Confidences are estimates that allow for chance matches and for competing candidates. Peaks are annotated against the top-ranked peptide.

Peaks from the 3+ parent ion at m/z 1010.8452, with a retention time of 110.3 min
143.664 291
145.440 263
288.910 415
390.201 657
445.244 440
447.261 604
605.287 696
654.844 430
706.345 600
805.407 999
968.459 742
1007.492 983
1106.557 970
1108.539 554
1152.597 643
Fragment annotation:
y3 390.201
y5 605.287
y6 706.345
y7 805.407
y8 968.459
y10 1152.597
b4 445.244
b10 1007.492
b11 1106.557
internal VAIY 447.261
Best hit: VPTFVGADGYVLSEC(cam)IAVAIYVTSQNEK (confidence 0.90)
Modifications: carbamidomethylation on C15 | Formula: C136H212N32O44S | Theoretical neutral mass: 3029.5056 Da | Mass error: +2.7 ppm | Bond coverage: 9 of 27 | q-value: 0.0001 | Residues whose order the peaks leave open: V1-F4, V5-Y10, L12-V18, A19-I20, S24-Q25, N26-K28

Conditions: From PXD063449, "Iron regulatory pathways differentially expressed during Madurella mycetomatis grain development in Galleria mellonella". The sample was sourced from Madurella mycetomatis. Cleavage enzyme: trypsin. Setup: Q Exactive, HCD.